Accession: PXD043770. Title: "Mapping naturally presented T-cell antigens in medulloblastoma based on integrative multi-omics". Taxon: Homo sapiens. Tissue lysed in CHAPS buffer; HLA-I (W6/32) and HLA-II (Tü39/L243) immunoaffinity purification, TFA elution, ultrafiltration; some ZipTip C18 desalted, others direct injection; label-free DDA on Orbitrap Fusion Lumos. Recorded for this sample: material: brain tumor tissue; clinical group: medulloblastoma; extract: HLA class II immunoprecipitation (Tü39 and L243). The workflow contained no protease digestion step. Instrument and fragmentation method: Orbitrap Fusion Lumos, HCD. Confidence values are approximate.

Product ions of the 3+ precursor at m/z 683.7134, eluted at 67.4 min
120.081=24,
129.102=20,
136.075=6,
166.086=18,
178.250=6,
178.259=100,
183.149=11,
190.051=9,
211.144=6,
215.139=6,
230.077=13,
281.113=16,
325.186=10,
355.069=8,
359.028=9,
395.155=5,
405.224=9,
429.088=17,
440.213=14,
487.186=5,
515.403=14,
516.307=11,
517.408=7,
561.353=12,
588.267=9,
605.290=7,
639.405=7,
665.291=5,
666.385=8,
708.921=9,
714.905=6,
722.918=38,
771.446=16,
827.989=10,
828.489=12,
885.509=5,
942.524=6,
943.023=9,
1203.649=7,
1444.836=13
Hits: {"IKNKTWKFVEGLPINDF": "probable"}
Mods: none; Theoretical neutral mass: 2048.1095 Da; Error: +4.3 ppm; Share of listed intensity explained: 41%; Backbone bonds with an ion: 6 of 16; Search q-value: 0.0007; Neutral mass: 2048.118 Da
Annotated peaks:
120.081=24 (Imm-F),
129.102=20 (?),
136.075=6 (?),
166.086=18 (y1),
178.250=6 (?),
178.259=100 (?),
183.149=11 (?),
190.051=9 (?),
211.144=6 (?),
215.139=6 (?),
230.077=13 (?),
281.113=16 (y2),
325.186=10 (PIN internal),
355.069=8 (?),
359.028=9 (?),
395.155=5 (y3),
405.224=9 (?),
429.088=17 (?),
440.213=14 (PIND internal),
487.186=5 (?),
515.403=14 (?),
516.307=11 (?),
517.408=7 (?),
561.353=12 (?),
588.267=9 (y5-NH3),
605.290=7 (y5),
639.405=7 (?),
665.291=5 (?),
666.385=8 (b11++),
708.921=9 (?),
714.905=6 (?),
722.918=38 (b12++),
771.446=16 (b6),
827.989=10 (b14++),
828.489=12 (b14++ M+1),
885.509=5 (?),
942.524=6 (b16++),
943.023=9 (b16++ M+1),
1203.649=7 (?),
1444.836=13 (b12)